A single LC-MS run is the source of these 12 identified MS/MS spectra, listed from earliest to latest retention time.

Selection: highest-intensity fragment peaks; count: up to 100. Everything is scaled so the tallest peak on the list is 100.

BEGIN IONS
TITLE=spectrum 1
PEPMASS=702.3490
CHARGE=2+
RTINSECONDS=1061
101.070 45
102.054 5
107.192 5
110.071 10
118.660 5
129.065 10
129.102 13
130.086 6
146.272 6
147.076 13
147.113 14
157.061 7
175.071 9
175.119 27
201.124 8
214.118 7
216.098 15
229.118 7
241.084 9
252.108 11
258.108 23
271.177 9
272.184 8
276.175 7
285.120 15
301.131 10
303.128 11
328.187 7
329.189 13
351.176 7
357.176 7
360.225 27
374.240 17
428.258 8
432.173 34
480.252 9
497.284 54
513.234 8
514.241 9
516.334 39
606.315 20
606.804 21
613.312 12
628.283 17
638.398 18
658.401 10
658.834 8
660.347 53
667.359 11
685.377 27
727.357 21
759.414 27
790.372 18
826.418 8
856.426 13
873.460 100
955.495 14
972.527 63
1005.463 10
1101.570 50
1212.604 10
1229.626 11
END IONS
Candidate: SSQEVNVYHNVK (confident)
Molecular formula: C60H94N18O21
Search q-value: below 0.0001
Taxon: Toxoplasma gondii
Observed mass: 1402.683 Da
Peak assignments: 147.113 = y1, 360.225 = y3, 497.284 = y4, 660.347 = y5, 759.414 = y6, 873.460 = y7, 972.527 = y8, 1101.570 = y9, 1229.626 = y10, 658.834 = y11²⁺, 175.071 = b2, 303.128 = b3, 432.173 = b4, 129.102 = y1-H2O, 130.086 = y1-NH3, 856.426 = y7-NH3, 955.495 = y8-NH3, 1212.604 = y10-NH3, 606.315 = y10-H2O²⁺, 606.804 = y10-NH3²⁺, 157.061 = b2-H2O, 285.120 = b3-H2O, 513.234 = b5-H2O, 147.076 = a2, 201.124 = int(EV-CO), 214.118 = int(VN), 216.098 = int(SQ), 229.118 = int(EV), 252.108 = int(HN), 258.108 = int(QE), 301.131 = int(YH), 351.176 = int(HNV), 357.176 = int(QEV), 514.241 = int(NVYH), 101.070 = Imm-Q, 102.054 = Imm-E, 110.071 = Imm-H

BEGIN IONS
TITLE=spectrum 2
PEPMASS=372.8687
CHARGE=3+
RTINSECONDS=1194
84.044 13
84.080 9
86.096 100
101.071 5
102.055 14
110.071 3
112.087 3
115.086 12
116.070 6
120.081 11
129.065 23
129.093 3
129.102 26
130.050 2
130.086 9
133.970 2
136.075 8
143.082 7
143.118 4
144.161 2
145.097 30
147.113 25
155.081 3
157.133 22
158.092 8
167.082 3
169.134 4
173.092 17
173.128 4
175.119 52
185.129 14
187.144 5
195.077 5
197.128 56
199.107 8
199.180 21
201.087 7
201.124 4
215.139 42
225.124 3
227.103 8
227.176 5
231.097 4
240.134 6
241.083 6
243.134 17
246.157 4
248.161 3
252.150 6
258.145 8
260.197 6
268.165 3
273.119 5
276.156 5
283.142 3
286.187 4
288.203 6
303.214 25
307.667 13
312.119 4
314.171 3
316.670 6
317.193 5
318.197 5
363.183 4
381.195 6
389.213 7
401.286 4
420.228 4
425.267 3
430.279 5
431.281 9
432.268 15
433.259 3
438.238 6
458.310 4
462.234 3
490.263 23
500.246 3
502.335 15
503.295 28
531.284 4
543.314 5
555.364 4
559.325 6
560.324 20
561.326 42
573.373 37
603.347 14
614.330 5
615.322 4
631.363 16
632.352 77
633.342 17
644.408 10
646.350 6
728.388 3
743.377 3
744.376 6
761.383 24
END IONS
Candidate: EILEEAEKR (confident)
Molecular formula: C47H81N13O18
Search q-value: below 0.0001
Taxon: Toxoplasma gondii
Observed mass: 1115.584 Da
Peak assignments: 175.119 = y1, 303.214 = y2, 503.295 = y4, 252.150 = y4²⁺, 316.670 = y5²⁺, 761.383 = y6, 381.195 = y6²⁺, 243.134 = b2, 158.092 = y1-NH3, 286.187 = y2-NH3, 614.330 = y5-H2O, 307.667 = y5-H2O²⁺, 743.377 = y6-H2O, 225.124 = b2-H2O, 102.055 = a1, 215.139 = a2, 84.044 = Imm-E-H2O, 84.080 = Imm-K-NH3, 86.096 = Imm-L/I, 112.087 = Imm-R-NH3

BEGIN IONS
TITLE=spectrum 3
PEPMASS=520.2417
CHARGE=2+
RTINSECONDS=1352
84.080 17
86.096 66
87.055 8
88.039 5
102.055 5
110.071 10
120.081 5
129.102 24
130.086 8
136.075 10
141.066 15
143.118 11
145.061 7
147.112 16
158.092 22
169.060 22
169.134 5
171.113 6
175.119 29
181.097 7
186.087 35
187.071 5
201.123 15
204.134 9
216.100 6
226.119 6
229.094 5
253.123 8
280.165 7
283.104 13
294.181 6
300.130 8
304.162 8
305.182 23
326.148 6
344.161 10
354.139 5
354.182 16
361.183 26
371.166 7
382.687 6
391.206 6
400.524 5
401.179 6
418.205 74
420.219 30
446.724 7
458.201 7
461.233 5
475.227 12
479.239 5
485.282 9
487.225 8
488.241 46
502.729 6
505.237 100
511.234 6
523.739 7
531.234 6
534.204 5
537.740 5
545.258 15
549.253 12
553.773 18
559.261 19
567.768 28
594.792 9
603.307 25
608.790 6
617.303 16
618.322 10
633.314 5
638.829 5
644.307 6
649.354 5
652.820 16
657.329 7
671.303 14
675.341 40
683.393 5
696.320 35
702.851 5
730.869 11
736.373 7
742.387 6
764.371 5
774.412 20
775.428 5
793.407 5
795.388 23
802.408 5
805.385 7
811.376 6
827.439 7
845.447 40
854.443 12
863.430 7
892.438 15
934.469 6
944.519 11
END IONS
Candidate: M[Oxidation]PVFEDTGK (probable)
Molecular formula: C45H70N10O16S
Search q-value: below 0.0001
Taxon: Toxoplasma gondii
Observed mass: 1038.469 Da
Peak assignments: 147.112 = y1, 204.134 = y2, 305.182 = y3, 549.253 = y5, 696.320 = y6, 795.388 = y7, 892.438 = y8, 446.724 = y8²⁺, 344.161 = b3, 129.102 = y1-H2O, 130.086 = y1-NH3, 531.234 = y5-H2O, 181.097 = b2-CH4SO, 280.165 = b3-CH4SO, 326.148 = b3-H2O, 671.303 = b6-CH4SO, 488.241 = precursor-CH4SO²⁺, 511.234 = precursor-H2O²⁺, 84.080 = Imm-K-NH3, 88.039 = Imm-D, 102.055 = Imm-E, 120.081 = Imm-F

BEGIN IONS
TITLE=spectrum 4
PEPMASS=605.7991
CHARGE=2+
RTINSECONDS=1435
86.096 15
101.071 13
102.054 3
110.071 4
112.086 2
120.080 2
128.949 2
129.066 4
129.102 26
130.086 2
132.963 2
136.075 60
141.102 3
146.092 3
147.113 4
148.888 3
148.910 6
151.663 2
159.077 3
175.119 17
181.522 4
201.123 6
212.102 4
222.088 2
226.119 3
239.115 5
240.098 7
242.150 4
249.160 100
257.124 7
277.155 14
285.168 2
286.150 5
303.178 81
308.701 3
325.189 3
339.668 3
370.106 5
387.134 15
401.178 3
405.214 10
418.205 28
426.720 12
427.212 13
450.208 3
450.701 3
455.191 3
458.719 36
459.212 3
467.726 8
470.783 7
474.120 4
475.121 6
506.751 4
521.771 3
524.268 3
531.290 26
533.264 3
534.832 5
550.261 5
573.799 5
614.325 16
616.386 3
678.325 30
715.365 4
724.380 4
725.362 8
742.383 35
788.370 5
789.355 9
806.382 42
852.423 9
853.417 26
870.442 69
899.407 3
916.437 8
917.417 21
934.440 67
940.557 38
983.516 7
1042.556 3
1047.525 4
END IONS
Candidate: YIQQM[Oxidation]LDQR (confident)
Molecular formula: C51H83N15O17S
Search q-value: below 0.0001
Taxon: Toxoplasma gondii
Observed mass: 1209.584 Da
Peak assignments: 175.119 = y1, 303.178 = y2, 418.205 = y3, 531.290 = y4, 678.325 = y5, 339.668 = y5²⁺, 806.382 = y6, 934.440 = y7, 467.726 = y7²⁺, 1047.525 = y8, 524.268 = y8²⁺, 277.155 = b2, 405.214 = b3, 285.168 = y2-H2O, 286.150 = y2-NH3, 401.178 = y3-NH3, 614.325 = y5-CH4SO, 742.383 = y6-CH4SO, 788.370 = y6-H2O, 789.355 = y6-NH3, 870.442 = y7-CH4SO, 916.437 = y7-H2O, 917.417 = y7-NH3, 458.719 = y7-H2O²⁺, 459.212 = y7-NH3²⁺, 249.160 = a2, 573.799 = precursor-CH4SO²⁺, 242.150 = int(IQ), 257.124 = int(QQ), 86.096 = Imm-L/I, 101.071 = Imm-Q, 112.086 = Imm-R-NH3, 136.075 = Imm-Y

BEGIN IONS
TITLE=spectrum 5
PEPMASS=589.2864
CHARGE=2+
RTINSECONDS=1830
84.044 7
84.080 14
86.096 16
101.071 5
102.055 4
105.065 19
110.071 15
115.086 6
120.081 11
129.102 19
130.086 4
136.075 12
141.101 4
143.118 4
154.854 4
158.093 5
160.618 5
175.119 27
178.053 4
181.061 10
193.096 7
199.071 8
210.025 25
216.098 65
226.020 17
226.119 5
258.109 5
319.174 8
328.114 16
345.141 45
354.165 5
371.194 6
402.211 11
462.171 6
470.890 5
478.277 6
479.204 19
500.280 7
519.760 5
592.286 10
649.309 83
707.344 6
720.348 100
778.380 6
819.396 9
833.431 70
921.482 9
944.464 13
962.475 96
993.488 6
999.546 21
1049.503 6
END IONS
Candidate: SQELAGLC[Carbamidomethyl]GSR (confident)
Molecular formula: C46H80N16O18S
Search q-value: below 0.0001
Taxon: Toxoplasma gondii
Observed mass: 1176.558 Da
Peak assignments: 175.119 = y1, 319.174 = y3, 479.204 = y4, 592.286 = y5, 649.309 = y6, 720.348 = y7, 833.431 = y8, 962.475 = y9, 216.098 = b2, 345.141 = b3, 158.093 = y1-NH3, 944.464 = y9-H2O, 199.071 = b2-NH3, 328.114 = b3-NH3, 258.109 = int(QE), 371.194 = int(QEL), 84.044 = Imm-E-H2O, 86.096 = Imm-L/I, 101.071 = Imm-Q, 102.055 = Imm-E

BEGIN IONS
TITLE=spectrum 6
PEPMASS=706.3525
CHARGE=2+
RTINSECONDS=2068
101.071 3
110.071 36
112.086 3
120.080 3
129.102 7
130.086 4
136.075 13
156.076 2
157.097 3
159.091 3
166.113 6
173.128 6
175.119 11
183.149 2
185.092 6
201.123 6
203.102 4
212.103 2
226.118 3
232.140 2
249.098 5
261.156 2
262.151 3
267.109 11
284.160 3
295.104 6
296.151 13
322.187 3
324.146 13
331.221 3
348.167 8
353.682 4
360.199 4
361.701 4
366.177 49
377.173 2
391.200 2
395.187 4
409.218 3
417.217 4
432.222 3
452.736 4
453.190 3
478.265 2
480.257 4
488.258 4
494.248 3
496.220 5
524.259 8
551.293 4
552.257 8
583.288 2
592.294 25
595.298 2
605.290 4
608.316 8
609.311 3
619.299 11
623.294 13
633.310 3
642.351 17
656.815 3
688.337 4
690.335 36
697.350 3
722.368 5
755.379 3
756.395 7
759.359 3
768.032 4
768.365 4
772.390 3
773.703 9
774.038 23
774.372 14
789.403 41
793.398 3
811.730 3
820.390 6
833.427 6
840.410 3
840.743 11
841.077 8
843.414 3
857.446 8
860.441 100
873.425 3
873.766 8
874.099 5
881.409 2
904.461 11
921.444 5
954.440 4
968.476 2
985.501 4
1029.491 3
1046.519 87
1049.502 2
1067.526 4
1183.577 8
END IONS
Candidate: VEHWAVAMQQGR (confident)
Molecular formula: C61H94N20O17S
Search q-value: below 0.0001
Taxon: Toxoplasma gondii
Observed mass: 1410.690 Da
Peak assignments: 175.119 = y1, 232.140 = y2, 360.199 = y3, 488.258 = y4, 619.299 = y5, 690.335 = y6, 789.403 = y7, 860.441 = y8, 1046.519 = y9, 1183.577 = y10, 592.294 = y10²⁺, 656.815 = y11²⁺, 366.177 = b3, 552.257 = b4, 623.294 = b5, 722.368 = b6, 793.398 = b7, 843.414 = y8-NH3, 1029.491 = y9-NH3, 348.167 = b3-H2O, 605.290 = b5-H2O, 201.123 = a2, 524.259 = a4, 595.298 = a5, 697.350 = precursor-H2O²⁺, 249.098 = int(EH-H2O), 267.109 = int(EH), 296.151 = int(HW-CO), 324.146 = int(HW), 453.190 = int(EHW), 494.248 = int(HWAV), 101.071 = Imm-Q, 110.071 = Imm-H, 112.086 = Imm-R-NH3, 159.091 = Imm-W

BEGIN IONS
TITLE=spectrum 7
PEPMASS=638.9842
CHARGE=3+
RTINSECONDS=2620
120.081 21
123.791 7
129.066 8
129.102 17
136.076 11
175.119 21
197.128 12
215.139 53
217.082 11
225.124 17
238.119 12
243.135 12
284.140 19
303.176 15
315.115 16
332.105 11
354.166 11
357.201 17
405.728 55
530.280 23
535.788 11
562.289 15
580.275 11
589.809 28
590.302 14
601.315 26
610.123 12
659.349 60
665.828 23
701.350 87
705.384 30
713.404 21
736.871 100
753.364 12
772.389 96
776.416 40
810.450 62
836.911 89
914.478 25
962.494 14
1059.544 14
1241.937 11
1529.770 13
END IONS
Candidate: ELEAAAEMRPAGVSAEQR (confident)
Molecular formula: C78H131N25O29S
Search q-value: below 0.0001
Taxon: Toxoplasma gondii
Observed mass: 1913.931 Da
Peak assignments: 175.119 = y1, 303.176 = y2, 914.478 = y9, 535.788 = y10²⁺, 601.315 = y11²⁺, 665.828 = y12²⁺, 701.350 = y13²⁺, 736.871 = y14²⁺, 772.389 = y15²⁺, 836.911 = y16²⁺, 243.135 = b2, 225.124 = b2-H2O, 354.166 = b3-H2O, 215.139 = a2, 129.066 = int(AG)

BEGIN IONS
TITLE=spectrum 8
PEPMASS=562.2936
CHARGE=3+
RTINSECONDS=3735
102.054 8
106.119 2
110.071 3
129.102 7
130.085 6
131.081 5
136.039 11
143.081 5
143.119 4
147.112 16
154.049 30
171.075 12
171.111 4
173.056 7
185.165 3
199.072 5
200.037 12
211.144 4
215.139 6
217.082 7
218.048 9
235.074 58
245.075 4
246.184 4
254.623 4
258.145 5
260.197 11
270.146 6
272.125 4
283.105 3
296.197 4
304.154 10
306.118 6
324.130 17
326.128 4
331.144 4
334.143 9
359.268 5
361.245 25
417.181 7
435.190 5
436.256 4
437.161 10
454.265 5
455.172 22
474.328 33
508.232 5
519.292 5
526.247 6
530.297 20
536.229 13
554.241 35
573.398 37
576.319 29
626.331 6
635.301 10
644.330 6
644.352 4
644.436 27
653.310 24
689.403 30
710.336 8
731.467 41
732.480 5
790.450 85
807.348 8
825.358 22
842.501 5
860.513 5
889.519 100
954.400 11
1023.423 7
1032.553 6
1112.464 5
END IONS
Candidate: EGHMVVGDESAVITLK (confident)
Molecular formula: C72H121N19O25S
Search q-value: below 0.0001
Taxon: Toxoplasma gondii
Observed mass: 1683.859 Da
Peak assignments: 147.112 = y1, 260.197 = y2, 361.245 = y3, 474.328 = y4, 573.398 = y5, 644.436 = y6, 731.467 = y7, 860.513 = y8, 1032.553 = y10, 324.130 = b3, 455.172 = b4, 554.241 = b5, 653.310 = b6, 710.336 = b7, 825.358 = b8, 954.400 = b9, 1112.464 = b11, 129.102 = y1-H2O, 130.085 = y1-NH3, 842.501 = y8-H2O, 306.118 = b3-H2O, 437.161 = b4-H2O, 536.229 = b5-H2O, 635.301 = b6-H2O, 807.348 = b8-H2O, 1023.423 = b10-H2O, 102.054 = a1, 526.247 = a5, 143.119 = int(AV-CO), 171.111 = int(AV), 173.056 = int(GD), 199.072 = int(ES-H2O), 215.139 = int(IT), 217.082 = int(ES), 245.075 = int(DE), 258.145 = int(SAV), 272.125 = int(VGD), 326.128 = int(GHM), 110.071 = Imm-H

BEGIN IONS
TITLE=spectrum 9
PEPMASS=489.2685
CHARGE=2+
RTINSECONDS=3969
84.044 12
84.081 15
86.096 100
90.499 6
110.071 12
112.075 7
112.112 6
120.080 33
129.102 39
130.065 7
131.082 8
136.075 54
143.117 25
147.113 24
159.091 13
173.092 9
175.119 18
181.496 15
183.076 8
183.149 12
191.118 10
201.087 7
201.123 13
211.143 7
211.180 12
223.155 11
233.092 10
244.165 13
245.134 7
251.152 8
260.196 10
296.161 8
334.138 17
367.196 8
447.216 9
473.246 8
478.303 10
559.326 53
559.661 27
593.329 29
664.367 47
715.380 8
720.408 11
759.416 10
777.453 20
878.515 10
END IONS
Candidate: EALADFALK (confident)
Molecular formula: C45H72N10O14
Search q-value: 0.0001
Taxon: Toxoplasma gondii
Observed mass: 976.522 Da
Peak assignments: 147.113 = y1, 260.196 = y2, 478.303 = y4, 593.329 = y5, 664.367 = y6, 777.453 = y7, 201.087 = b2, 129.102 = y1-H2O, 183.076 = b2-H2O, 296.161 = b3-H2O, 367.196 = b4-H2O, 173.092 = a2, 334.138 = int(ADF), 84.044 = Imm-E-H2O, 84.081 = Imm-K-NH3, 86.096 = Imm-L/I, 120.080 = Imm-F

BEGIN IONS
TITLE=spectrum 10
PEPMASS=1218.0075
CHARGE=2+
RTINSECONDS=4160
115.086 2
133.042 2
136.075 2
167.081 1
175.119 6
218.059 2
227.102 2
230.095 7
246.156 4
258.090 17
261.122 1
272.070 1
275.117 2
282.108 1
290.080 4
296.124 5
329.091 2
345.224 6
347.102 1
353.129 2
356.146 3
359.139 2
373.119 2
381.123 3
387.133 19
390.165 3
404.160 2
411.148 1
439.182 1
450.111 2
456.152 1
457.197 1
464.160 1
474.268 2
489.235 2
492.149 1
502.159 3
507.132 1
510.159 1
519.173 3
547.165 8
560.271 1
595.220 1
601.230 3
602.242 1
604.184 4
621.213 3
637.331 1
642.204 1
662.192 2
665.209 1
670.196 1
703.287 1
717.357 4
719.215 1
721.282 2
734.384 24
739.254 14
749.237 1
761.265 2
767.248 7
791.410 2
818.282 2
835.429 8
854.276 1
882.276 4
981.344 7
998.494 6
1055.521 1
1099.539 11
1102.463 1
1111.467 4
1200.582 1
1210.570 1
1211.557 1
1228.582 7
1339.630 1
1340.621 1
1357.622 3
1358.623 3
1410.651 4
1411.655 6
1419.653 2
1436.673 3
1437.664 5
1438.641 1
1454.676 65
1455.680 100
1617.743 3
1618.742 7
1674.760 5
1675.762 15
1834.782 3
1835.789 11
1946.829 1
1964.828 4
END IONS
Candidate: VDPC[Carbamidomethyl]EC[Carbamidomethyl]GYPEETYTPYEVAR (confident)
Molecular formula: C105H151N25O38S2
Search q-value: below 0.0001
Taxon: Toxoplasma gondii
Observed mass: 2434.000 Da
Peak assignments: 175.119 = y1, 246.156 = y2, 345.224 = y3, 474.268 = y4, 637.331 = y5, 734.384 = y6, 835.429 = y7, 998.494 = y8, 1099.539 = y9, 1228.582 = y10, 1357.622 = y11, 1454.676 = y12, 1617.743 = y13, 1674.760 = y14, 1834.782 = y15, 601.230 = b5, 761.265 = b6, 818.282 = b7, 981.344 = b8, 717.357 = y6-NH3, 1210.570 = y10-H2O, 1211.557 = y10-NH3, 1436.673 = y12-H2O, 1437.664 = y12-NH3, 329.091 = int(EC[Carbamidomethyl]G-H2O), 347.102 = int(EC[Carbamidomethyl]G), 356.146 = int(PEE), 373.119 = int(DPC[Carbamidomethyl]), 381.123 = int(C[Carbamidomethyl]GY), 387.133 = int(PC[Carbamidomethyl]E), 390.165 = int(YPE), 450.111 = int(C[Carbamidomethyl]EC[Carbamidomethyl]), 489.235 = int(PYEV), 502.159 = int(DPC[Carbamidomethyl]E), 507.132 = int(C[Carbamidomethyl]EC[Carbamidomethyl]G), 547.165 = int(PC[Carbamidomethyl]EC[Carbamidomethyl]), 560.271 = int(PYEVA), 604.184 = int(PC[Carbamidomethyl]EC[Carbamidomethyl]G), 767.248 = int(PC[Carbamidomethyl]EC[Carbamidomethyl]GY), 133.042 = Imm-C(cam), 136.075 = Imm-Y, 1358.623 = y11 iso1, 1455.680 = y12 iso1

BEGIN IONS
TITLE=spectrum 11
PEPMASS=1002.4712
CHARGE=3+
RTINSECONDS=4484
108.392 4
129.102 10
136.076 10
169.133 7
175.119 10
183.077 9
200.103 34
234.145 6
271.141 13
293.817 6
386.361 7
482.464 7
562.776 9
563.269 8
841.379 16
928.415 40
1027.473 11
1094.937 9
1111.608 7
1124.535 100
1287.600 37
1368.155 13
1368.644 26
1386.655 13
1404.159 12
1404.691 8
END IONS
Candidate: AQAPFSSLETEDKNTVYPVSGSSGFGSSR (probable)
Molecular formula: C129H197N35O48
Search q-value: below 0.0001
Taxon: Toxoplasma gondii
Observed mass: 3004.392 Da
Peak assignments: 175.119 = y1, 841.379 = y9, 928.415 = y10, 1027.473 = y11, 1124.535 = y12, 562.776 = y12²⁺, 1287.600 = y13, 1386.655 = y14, 1368.155 = y26²⁺, 200.103 = b2, 271.141 = b3, 1368.644 = y14-H2O, 183.077 = b2-NH3, 136.076 = Imm-Y

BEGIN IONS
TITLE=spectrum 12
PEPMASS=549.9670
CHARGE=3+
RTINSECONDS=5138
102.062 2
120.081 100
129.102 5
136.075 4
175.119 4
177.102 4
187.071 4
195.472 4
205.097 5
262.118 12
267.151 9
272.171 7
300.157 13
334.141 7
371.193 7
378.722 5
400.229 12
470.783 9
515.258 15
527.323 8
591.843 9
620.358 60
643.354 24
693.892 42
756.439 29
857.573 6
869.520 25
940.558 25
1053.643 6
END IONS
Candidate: GGFFGELALLKDQPR (confident)
Molecular formula: C76H118N20O21
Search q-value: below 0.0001
Taxon: Toxoplasma gondii
Observed mass: 1646.879 Da
Peak assignments: 175.119 = y1, 272.171 = y2, 400.229 = y3, 515.258 = y4, 643.354 = y5, 756.439 = y6, 378.722 = y6²⁺, 869.520 = y7, 940.558 = y8, 470.783 = y8²⁺, 1053.643 = y9, 527.323 = y9²⁺, 591.843 = y10²⁺, 620.358 = y11²⁺, 693.892 = y12²⁺, 262.118 = b3, 177.102 = int(GF-CO), 187.071 = int(GE), 205.097 = int(GF), 300.157 = int(GEL), 334.141 = int(FGE), 371.193 = int(GELA), 120.081 = Imm-F

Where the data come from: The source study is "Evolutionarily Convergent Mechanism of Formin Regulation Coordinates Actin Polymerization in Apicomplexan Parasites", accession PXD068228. Source organism: Toxoplasma gondii ME49. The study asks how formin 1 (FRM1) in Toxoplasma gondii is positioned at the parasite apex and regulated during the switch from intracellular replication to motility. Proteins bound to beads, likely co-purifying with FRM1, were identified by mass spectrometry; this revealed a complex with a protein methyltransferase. Protease used: trypsin. Instrument for these spectra: Orbitrap Eclipse.